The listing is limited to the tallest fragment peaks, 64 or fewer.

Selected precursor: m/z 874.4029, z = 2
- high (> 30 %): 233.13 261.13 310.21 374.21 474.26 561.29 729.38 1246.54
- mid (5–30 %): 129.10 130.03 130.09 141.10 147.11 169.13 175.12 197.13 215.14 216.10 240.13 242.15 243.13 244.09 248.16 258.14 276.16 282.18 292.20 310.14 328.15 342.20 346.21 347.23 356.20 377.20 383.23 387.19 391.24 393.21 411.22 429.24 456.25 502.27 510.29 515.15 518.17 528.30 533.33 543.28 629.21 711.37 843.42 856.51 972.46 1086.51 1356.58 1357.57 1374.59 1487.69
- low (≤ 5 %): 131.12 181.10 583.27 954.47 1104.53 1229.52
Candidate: M[Oxidation]LIQC[Carbamidomethyl]NENPASPTEK, firm
Calculated monoisotopic mass: 1746.7917 Da | Matched intensity: 79% | Neutral mass: 1746.791 Da | Order not fixed by the main ion series: M1-L2, P9-A10
What each peak is: 147.11 (y1 +K), 276.16 (y2 +E), 377.20 (y3 +T), 474.26 (y4 +P), 561.29 (y5 +S), 729.38 (y7 +PA), 843.42 (y8 +N), 972.46 (y9 +E), 1086.51 (y10 +N), 1246.54 (y11 +C[Carbamidomethyl]), 1374.59 (y12 +Q), 1487.69 (y13 +I), 261.13 (b2 +M[Oxidation]L), 374.21 (b3 +I), 502.27 (b4 +Q), 129.10 (y1-H2O), 130.09 (y1-NH3), 258.14 (y2-H2O), 456.25 (y4-H2O), 543.28 (y5-H2O), 711.37 (y7-H2O), 1229.52 (y11-NH3), 1356.58 (y12-H2O), 1357.57 (y12-NH3), 197.13 (b2-CH4SO), 310.21 (b3-CH4SO), 356.20 (b3-H2O), 233.13 (a2), 346.21 (a3), 216.10 (internal-NE-CO), 242.15 (internal-IQ), 244.09 (internal-NE), 310.14 (internal-PTE-H2O), 328.15 (internal-PTE), 518.17 (internal-C[Carbamidomethyl]NEN), 583.27 (internal-PASPTE)

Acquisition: The study covers Spodoptera frugiperda and Trichoplusia ni. Conditions of this sample: strain: Sf21; material: cells; extract: tryptic peptides, high pH reversed-phase prefractionated; method: MaxQuant Andromeda peak list, HCD FTMS. Proteins were subjected to digestion with trypsin. Note that fragments of known charge are reported as if singly charged.